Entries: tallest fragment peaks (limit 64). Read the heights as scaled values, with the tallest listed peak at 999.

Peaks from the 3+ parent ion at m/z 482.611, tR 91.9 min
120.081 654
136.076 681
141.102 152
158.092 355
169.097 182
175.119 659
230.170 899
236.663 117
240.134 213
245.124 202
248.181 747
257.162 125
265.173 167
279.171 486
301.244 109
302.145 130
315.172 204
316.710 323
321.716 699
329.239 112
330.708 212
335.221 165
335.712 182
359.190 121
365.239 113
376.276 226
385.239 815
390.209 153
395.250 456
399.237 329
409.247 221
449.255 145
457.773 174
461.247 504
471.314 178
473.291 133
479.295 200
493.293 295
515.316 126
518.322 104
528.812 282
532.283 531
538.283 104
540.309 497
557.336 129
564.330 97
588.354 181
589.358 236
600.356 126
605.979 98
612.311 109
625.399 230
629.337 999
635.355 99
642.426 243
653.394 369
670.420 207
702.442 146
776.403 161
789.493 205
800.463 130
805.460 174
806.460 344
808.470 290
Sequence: [TMT6plex]-RNGIFPAAAGSR
ID confidence: secure, 99%
Modifications: a TMT 6/10/11-plex tag on the N-terminus
Calculated mass: 1444.8102 Da
Share of listed intensity explained: 52%
Bonds covered: 8 of 11
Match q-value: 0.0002
Protein: ADP-ribosylation factor-like protein 6-interacting protein 6 (ARL6IP6, Q8N6S5)
Position in protein: 87-98
Taxon: Homo sapiens
Measured neutral mass: 1444.811 Da
Residues the ladder does not order: R1-G3, G10-S11
Peaks accounted for: {"immonium F": 120.081, "internal PA-CO": 141.102, "y1-NH3": 158.092, "internal PA": 169.097, "y1": 175.119, "cleaved tag": 230.170, "internal PAA": 240.134, "y2-NH3": 245.124, "b3++": 279.171, "y3-NH3": 302.145, "y7++": 315.172, "b4++": 335.712, "y4": 390.209, "b5++": 409.247, "b6++": 457.773, "y5": 461.247, "b7++": 493.293, "b8++": 528.812, "y6": 532.283, "b3-NH3": 540.309, "b3": 557.336, "b9++": 564.330, "y7-NH3": 612.311, "y7": 629.337, "a4": 642.426, "b4-NH3": 653.394, "b4": 670.420, "y8": 776.403, "b5-NH3": 800.463}

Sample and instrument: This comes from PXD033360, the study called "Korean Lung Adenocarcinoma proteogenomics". Sample species: Homo sapiens. Recorded for this sample: material: lung tissue; clinical group: never-smoker lung adenocarcinoma without EGFR or ALK alteration; extract: tryptic peptides, high-pH reversed-phase fraction, global proteome; fraction: 3. The enzyme used for digestion was trypsin. Spectra from Q Exactive, fragmentation method HCD.